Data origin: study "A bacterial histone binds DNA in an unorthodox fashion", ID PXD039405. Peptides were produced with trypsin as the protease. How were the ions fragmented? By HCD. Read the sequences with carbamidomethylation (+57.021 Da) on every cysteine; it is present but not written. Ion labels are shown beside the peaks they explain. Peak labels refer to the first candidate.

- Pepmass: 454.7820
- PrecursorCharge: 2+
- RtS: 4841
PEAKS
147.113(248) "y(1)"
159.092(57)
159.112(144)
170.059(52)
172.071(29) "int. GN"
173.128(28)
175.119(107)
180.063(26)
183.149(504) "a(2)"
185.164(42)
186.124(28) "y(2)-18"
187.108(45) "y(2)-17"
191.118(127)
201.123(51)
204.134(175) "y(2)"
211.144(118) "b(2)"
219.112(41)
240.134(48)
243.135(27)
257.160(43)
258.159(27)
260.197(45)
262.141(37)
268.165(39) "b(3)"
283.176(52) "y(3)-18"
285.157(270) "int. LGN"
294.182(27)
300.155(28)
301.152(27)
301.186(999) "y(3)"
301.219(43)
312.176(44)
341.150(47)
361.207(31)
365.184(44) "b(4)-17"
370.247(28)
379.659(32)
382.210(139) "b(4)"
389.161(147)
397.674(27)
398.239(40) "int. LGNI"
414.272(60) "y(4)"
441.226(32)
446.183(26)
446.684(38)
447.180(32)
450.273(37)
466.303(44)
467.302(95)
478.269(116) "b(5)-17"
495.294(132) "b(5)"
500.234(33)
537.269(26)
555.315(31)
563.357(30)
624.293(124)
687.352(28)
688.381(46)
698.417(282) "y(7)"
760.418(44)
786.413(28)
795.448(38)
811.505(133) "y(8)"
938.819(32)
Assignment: PLGNILPGK, low, 50%; PLGNIIPGK, low, 50%
Precursor neutral mass: 907.549 Da